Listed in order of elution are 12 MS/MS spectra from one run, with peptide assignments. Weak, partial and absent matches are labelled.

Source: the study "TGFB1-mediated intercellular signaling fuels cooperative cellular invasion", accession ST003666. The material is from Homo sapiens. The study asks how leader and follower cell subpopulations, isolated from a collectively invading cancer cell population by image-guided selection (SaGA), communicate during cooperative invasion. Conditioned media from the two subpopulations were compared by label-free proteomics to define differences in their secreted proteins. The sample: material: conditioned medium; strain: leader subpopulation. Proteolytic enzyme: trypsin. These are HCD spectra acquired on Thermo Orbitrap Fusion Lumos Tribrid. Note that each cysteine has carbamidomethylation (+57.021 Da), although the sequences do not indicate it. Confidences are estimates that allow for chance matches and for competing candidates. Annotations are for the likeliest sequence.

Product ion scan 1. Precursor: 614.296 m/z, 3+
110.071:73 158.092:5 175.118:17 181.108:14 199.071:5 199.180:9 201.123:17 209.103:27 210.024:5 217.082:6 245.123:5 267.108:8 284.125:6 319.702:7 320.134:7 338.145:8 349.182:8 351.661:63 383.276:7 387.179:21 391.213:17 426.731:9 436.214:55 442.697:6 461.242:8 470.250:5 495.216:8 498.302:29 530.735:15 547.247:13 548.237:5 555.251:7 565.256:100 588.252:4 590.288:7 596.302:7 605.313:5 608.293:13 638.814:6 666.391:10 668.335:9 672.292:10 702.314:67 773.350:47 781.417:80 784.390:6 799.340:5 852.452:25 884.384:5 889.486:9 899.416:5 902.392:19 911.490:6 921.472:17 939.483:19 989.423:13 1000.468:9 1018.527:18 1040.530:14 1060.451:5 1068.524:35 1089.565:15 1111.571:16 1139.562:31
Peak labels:
175.118 → y1+
349.182 → y3+
436.214 → y4+
565.256 → y5+
702.314 → y6+
351.661 → y6++
773.350 → y7+
387.179 → y7++
902.392 → y8+
989.423 → y9+
495.216 → y9++
530.735 → y10++
588.252 → y11++
672.292 → y13++
383.276 → b3+
498.302 → b4+
666.391 → b6+
781.417 → b7+
391.213 → b7++
852.452 → b8+
426.731 → b8++
939.483 → b9+
470.250 → b9++
1068.524 → b10+
1139.562 → b11+
638.814 → b12++
158.092 → y1-NH3+
245.123 → y2-NH3+
547.247 → y5-H2O+
884.384 → y8-H2O+
442.697 → y8-H2O++
799.340 → y15-NH3++
921.472 → b9-H2O+
461.242 → b9-H2O++
199.180 → a2+
911.490 → a9+
1040.530 → a10+
1111.571 → a11+
608.293 → parent-H2O+++
181.108 → int AH-CO
199.071 → int SE-H2O
209.103 → int AH
217.082 → int SE
267.108 → int HE
284.125 → int DPA
320.134 → int EAH-H2O
338.145 → int EAH
110.071 → imm. H
Leading candidate: LLRDPADASEAHESSSR
Assignment confidence: 0.99
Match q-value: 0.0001; Protein's organism: Homo sapiens; Order taken from the database: L1-R3, P5-A6

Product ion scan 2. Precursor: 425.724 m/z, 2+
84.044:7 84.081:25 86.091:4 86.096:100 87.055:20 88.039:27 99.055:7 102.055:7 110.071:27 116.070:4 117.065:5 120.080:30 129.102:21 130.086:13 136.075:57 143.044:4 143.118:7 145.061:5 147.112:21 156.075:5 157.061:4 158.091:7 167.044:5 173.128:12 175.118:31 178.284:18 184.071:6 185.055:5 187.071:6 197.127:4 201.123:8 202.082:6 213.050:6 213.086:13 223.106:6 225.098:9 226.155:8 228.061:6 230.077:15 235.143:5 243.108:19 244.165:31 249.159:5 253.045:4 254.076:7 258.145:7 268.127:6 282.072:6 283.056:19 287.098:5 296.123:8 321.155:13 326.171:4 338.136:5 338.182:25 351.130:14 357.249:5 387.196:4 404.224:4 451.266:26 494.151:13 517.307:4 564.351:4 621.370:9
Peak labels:
175.118 → y1+
338.182 → y2+
451.266 → y3+
564.351 → y4+
621.370 → y5+
230.077 → b2+
287.098 → b3+
158.091 → y1-NH3+
321.155 → y2-NH3+
213.050 → b2-NH3+
87.055 → a1+
202.082 → a2+
86.096 → imm. L/I
88.039 → imm. D
136.075 → imm. Y
Leading candidate: NDGIIYR
Assignment confidence: 0.98
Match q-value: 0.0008; Protein's organism: Homo sapiens; Order taken from the database: N1-D2

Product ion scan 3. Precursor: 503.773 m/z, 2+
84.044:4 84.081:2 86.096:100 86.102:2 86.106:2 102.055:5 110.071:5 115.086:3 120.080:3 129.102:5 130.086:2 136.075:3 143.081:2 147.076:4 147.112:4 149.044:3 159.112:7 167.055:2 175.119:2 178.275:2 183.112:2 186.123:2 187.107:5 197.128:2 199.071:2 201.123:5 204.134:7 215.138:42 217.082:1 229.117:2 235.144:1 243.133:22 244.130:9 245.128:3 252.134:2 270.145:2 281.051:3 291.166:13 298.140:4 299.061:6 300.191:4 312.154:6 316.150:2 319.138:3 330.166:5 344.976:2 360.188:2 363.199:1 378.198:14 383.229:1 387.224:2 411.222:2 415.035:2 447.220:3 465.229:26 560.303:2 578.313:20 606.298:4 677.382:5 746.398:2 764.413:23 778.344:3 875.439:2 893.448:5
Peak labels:
147.112 → y1+
204.134 → y2+
291.166 → y3+
378.198 → y4+
465.229 → y5+
578.313 → y6+
677.382 → y7+
764.413 → y8+
893.448 → y9+
243.133 → b2+
330.166 → b3+
129.102 → y1-H2O+
130.086 → y1-NH3+
186.123 → y2-H2O+
187.107 → y2-NH3+
360.188 → y4-H2O+
447.220 → y5-H2O+
560.303 → y6-H2O+
746.398 → y8-H2O+
875.439 → y9-H2O+
312.154 → b3-H2O+
411.222 → b4-H2O+
215.138 → a2+
183.112 → int LS-H2O
199.071 → int ES-H2O
201.123 → int LS
217.082 → int ES
298.140 → int ESV-H2O
300.191 → int SVL
316.150 → int ESV
387.224 → int SVLS
84.044 → imm. E-H2O
84.081 → imm. K-NH3
86.096 → imm. L/I
102.055 → imm. E
Leading candidate: IESVLSSSGK
Assignment confidence: 0.99
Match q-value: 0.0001; Protein's organism: Homo sapiens; Order taken from the database: none

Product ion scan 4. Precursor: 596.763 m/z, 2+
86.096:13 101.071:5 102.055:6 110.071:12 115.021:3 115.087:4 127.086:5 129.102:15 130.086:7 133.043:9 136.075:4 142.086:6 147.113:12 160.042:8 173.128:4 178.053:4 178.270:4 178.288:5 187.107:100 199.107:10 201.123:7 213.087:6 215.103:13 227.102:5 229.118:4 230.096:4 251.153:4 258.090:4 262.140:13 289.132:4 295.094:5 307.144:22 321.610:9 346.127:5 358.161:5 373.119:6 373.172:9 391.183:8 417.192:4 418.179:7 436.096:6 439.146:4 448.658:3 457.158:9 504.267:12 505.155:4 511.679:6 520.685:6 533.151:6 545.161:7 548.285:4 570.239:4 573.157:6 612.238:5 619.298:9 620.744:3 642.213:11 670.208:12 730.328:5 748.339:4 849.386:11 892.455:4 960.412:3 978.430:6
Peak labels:
147.113 → y1+
262.140 → y2+
391.183 → y3+
504.267 → y4+
619.298 → y5+
748.339 → y6+
849.386 → y7+
978.430 → y8+
215.103 → b2+
129.102 → y1-H2O+
130.086 → y1-NH3+
373.172 → y3-H2O+
730.328 → y6-H2O+
960.412 → y8-H2O+
187.107 → a2+
201.123 → int VE-CO
229.118 → int VE
346.127 → int TED
358.161 → int EDL
86.096 → imm. L/I
102.055 → imm. E
Leading candidate: DVETEDLEDK
Assignment confidence: 0.99
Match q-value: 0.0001; Protein's organism: Homo sapiens; Order taken from the database: D1-V2

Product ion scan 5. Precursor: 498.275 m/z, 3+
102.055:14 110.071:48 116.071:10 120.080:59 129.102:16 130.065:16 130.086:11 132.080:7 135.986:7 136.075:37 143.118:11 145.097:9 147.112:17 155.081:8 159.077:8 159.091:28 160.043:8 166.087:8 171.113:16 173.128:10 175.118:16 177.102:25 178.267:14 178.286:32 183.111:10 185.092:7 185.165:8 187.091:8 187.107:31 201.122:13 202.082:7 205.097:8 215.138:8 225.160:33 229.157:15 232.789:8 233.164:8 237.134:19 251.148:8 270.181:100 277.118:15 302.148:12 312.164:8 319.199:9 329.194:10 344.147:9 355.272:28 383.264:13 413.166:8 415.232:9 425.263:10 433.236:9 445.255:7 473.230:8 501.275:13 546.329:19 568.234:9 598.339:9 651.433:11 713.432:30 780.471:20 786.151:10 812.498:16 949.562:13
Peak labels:
175.118 → y1+
329.194 → y3+
501.275 → y5+
713.432 → y7+
812.498 → y8+
949.562 → y9+
344.147 → b3+
312.164 → y3-NH3+
201.122 → a2+
110.071 → imm. H
Leading candidate: LDDTVHVVIATPGR
Assignment confidence: 0.90
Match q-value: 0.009; Protein's organism: Homo sapiens; Order taken from the database: L1-D3, T4-V5, V8-I9, A10-T11, P12-G13

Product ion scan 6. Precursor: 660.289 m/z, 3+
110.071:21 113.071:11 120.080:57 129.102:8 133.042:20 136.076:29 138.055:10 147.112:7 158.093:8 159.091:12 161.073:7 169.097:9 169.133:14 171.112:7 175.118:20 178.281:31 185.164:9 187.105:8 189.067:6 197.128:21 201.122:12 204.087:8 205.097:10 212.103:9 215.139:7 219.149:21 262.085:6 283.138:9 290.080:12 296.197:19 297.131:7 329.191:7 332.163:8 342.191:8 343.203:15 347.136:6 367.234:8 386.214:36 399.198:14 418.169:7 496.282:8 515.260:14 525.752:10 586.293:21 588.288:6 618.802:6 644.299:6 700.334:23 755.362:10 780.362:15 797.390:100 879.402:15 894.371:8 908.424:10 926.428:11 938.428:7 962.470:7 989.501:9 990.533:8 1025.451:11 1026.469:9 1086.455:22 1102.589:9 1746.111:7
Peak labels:
175.118 → y1+
329.191 → y3+
386.214 → y4+
515.260 → y5+
586.293 → y6+
700.334 → y7+
797.390 → y8+
399.198 → y8++
926.428 → y9+
1086.455 → y10+
189.067 → b2+
158.093 → y1-NH3+
780.362 → y8-NH3+
908.424 → y9-H2O+
161.073 → a2+
171.112 → int AV
205.097 → int GF
212.103 → int PN
262.085 → int CE-CO
283.138 → int PNA
290.080 → int CE
120.080 → imm. F
133.042 → imm. C(cam)
Leading candidate: GMLCGFGAVCEPNAEGPGR
Assignment confidence: 0.99
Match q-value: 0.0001; Protein's organism: Homo sapiens; Order taken from the database: G1-M2, L3-V9, P17-G18

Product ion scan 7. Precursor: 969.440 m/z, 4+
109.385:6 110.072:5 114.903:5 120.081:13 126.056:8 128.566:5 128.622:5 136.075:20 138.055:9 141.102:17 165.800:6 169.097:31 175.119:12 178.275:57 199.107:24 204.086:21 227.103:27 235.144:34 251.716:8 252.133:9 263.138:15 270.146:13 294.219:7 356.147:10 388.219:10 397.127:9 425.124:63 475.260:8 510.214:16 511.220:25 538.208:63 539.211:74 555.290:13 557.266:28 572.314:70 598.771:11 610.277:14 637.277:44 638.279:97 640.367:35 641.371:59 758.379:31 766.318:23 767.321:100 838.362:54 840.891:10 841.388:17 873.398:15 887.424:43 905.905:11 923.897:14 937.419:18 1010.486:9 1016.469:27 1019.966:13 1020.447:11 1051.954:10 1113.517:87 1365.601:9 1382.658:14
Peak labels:
175.119 → y1+
475.260 → y4+
572.314 → y5+
758.379 → y7+
887.424 → y8+
1016.469 → y9+
1113.517 → y10+
557.266 → y10++
1382.658 → y13+
263.138 → b2+
555.290 → y5-NH3+
598.771 → y11-H2O++
235.144 → a2+
252.133 → int PAT-H2O
270.146 → int PAT
356.147 → int PEE
120.081 → imm. F
136.075 → imm. Y
Leading candidate: YVEPPEM[Oxidation]IGPM[Oxidation]RPEQFSDEVEPATPEEGEPATQR
Assignment confidence: 0.90
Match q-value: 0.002; Order taken from the database: Y1-V2, E3-E21, P22-T24, G28-E29, A31-Q33

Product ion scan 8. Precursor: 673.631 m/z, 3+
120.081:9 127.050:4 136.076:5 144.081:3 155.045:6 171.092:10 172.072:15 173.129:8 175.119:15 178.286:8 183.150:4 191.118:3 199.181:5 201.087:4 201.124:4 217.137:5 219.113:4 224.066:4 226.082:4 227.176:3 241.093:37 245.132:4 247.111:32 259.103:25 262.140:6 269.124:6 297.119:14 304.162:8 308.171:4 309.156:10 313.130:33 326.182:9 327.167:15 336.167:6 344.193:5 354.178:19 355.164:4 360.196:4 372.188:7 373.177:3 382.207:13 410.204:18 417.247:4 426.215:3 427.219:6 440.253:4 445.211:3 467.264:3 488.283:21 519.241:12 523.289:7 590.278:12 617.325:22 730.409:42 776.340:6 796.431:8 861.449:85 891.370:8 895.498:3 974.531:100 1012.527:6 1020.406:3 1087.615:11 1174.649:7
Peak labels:
262.140 → y2+
519.241 → y5+
590.278 → y6+
776.340 → y8+
891.370 → y9+
1020.406 → y10+
226.082 → b2+
297.119 → b3+
410.204 → b4+
523.289 → b5+
269.124 → a3+
382.207 → a4+
120.081 → imm. F
Leading candidate: [Gln->pyro-Glu]-QNALLFAEEEDGEAGAEDK
Assignment confidence: 0.90
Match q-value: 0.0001; Protein's organism: Homo sapiens; Order taken from the database: Q1-N2, F6-E9, G12-E13, G15-E17, D18-K19
Another precursor seems to contribute: GNSIIMLEALER (2+, m/z 673.36): b2+ 172.072, y1+ 175.119, b3+ 259.103, y2+ 304.162, b4+ 372.188, y3+ 417.247, y4+ 488.283, y5+ 617.325, y6+ 730.409, y7+ 861.449, y8+ 974.531, y9+ 1087.615, y10+ 1174.649

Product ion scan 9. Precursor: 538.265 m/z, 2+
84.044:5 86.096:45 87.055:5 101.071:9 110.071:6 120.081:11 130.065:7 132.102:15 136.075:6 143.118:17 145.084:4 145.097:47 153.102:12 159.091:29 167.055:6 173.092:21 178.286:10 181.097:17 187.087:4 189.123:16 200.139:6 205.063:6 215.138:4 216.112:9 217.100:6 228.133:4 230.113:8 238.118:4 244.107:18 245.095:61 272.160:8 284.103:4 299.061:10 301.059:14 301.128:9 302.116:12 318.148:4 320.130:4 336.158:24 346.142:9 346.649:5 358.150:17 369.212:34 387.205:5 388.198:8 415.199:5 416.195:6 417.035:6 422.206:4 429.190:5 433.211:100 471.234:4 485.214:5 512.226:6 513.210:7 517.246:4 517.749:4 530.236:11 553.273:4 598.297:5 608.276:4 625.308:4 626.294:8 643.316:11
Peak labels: none made
Leading candidate: unassigned

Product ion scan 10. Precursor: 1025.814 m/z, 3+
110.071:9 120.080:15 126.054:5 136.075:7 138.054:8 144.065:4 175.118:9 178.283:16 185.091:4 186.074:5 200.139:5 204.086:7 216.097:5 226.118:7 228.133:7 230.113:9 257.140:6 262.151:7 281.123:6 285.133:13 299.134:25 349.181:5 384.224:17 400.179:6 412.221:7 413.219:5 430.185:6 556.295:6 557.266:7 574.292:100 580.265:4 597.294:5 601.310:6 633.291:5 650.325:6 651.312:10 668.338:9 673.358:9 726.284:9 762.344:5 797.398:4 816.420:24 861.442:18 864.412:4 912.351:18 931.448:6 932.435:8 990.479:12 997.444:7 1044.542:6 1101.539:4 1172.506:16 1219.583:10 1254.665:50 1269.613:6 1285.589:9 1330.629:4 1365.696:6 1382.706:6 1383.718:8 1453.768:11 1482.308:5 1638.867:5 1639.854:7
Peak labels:
175.118 → y1+
262.151 → y2+
349.181 → y3+
574.292 → y5+
673.358 → y6+
861.442 → y8+
990.479 → y9+
1219.583 → y11+
285.133 → b2+
726.284 → b5+
912.351 → b7+
1172.506 → b9+
1285.589 → b10+
864.412 → b14++
557.266 → y5-NH3+
1330.629 → y12-H2O+
430.185 → b3-H2O+
257.140 → a2+
200.139 → int NL-CO
216.097 → int SQ
226.118 → int PQ
228.133 → int NL
230.113 → int TQ
400.179 → int PQSS
110.071 → imm. H
120.080 → imm. F
136.075 → imm. Y
Leading candidate: HFYYDGELFLSQNLETQESTVPQSSR
Assignment confidence: 0.99
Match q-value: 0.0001; Protein's organism: Homo sapiens; Order taken from the database: H1-F2, Y3-D5, G6-E7, L8-F9, S11-L14, T16-Q17, S19-T20, P22-Q23

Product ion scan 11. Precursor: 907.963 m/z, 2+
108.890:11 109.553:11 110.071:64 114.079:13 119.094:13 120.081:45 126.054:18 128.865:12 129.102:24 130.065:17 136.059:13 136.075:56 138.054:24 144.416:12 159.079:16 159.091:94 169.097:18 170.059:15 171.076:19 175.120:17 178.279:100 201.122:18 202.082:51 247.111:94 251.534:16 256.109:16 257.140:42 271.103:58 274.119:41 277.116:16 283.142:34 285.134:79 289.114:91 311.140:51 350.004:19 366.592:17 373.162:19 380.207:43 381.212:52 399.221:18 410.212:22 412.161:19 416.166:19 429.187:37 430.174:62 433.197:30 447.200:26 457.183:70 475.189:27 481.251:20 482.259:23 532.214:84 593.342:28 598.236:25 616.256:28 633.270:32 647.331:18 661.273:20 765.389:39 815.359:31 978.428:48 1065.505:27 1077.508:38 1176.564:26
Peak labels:
175.120 → y1+
593.342 → y5+
765.389 → y7+
1065.505 → y9+
311.140 → b2+
410.212 → b3+
283.142 → a2+
110.071 → imm. H
120.081 → imm. F
136.075 → imm. Y
Leading candidate: YFVLQVHYGDISAFR
Assignment confidence: 0.90
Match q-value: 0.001; Protein's organism: Homo sapiens; Order taken from the database: Y1-F2, L4-V6, H7-Y8, G9-D10, I11-F14

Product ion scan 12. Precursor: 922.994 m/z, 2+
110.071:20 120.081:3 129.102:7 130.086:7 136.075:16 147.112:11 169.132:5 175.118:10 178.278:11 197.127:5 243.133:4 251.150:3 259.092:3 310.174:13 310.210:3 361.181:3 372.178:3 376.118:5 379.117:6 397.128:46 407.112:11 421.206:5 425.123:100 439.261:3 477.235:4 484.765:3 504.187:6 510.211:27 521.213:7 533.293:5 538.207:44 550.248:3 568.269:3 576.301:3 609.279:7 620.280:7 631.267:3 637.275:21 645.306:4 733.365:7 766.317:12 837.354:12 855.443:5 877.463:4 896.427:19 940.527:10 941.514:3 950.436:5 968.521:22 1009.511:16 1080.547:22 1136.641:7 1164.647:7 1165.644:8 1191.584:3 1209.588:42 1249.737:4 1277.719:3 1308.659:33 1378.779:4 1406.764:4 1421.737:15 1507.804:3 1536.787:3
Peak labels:
147.112 → y1+
310.174 → y2+
568.269 → y4+
877.463 → y7+
376.118 → b3+
645.306 → b5+
855.443 → b7+
968.521 → b8+
484.765 → b8++
533.293 → b9++
1164.647 → b10+
1277.719 → b11+
1406.764 → b12+
129.102 → y1-H2O+
130.086 → y1-NH3+
421.206 → y3-H2O+
550.248 → y4-H2O+
940.527 → a8+
1249.737 → a11+
1378.779 → a12+
136.075 → imm. Y
1165.644 → b10+ isotope
Leading candidate: MDELRPLIPVLEEYK
Assignment confidence: 0.99
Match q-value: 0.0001; Protein's organism: Homo sapiens; Order taken from the database: M1-E3, L4-R5, P6-L7